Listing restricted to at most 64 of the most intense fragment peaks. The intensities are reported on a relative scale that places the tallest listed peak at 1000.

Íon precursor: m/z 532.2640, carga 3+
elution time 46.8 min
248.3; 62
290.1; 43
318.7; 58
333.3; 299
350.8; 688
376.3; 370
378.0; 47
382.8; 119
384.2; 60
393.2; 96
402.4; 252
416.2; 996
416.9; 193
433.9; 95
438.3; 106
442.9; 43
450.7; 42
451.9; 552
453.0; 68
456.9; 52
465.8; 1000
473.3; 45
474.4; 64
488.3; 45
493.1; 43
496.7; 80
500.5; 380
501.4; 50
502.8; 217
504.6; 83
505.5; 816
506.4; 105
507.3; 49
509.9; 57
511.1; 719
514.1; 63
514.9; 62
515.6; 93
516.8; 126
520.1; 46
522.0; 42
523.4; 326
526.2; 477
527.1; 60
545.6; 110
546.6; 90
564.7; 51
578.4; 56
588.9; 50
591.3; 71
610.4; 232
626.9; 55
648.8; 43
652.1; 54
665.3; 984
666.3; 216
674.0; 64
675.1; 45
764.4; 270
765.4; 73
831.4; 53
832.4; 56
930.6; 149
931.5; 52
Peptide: [TMT6plex]-SHMDMVC[Carbamidomethyl]EK[TMT6plex] - high
Elemental formula: C60[13C]8H113N15[15N]2O20S3
Precursor mass error: -1.1 ppm
Share of listed intensity explained: 59%
Backbone bonds with an ion: 5 of 8
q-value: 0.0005
Protein match: Aminoacyl-histidine dipeptidase (PAPYR_5756, A0ABQ8UM35)
Taxon: Paratrimastix pyriformis
Residues the ladder does not order: S1-D4
Peak annotations: 333.3 -> y3²⁺, 350.8 -> b4²⁺, 376.3 -> y1, 382.8 -> y4²⁺, 416.2 -> b5²⁺, 465.8 -> b6²⁺, 488.3 -> y2-NH3, 496.7 -> y6-H2O²⁺, 505.5 -> y2, 506.4 -> y2+i, 526.2 -> parent-H2O³⁺, 545.6 -> b7²⁺, 610.4 -> b8²⁺, 665.3 -> y3, 666.3 -> y3+i, 764.4 -> y4, 765.4 -> y4+i, 831.4 -> b5, 930.6 -> b6, 931.5 -> b6+i

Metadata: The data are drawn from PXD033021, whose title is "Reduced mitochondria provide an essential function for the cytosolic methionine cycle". Sample origin: Paratrimastix pyriformis. Cleaved with trypsin. The spectra come from Orbitrap Fusion, and fragmentation was by CID. The fragment scans are low resolution (about ±0.5 m/z).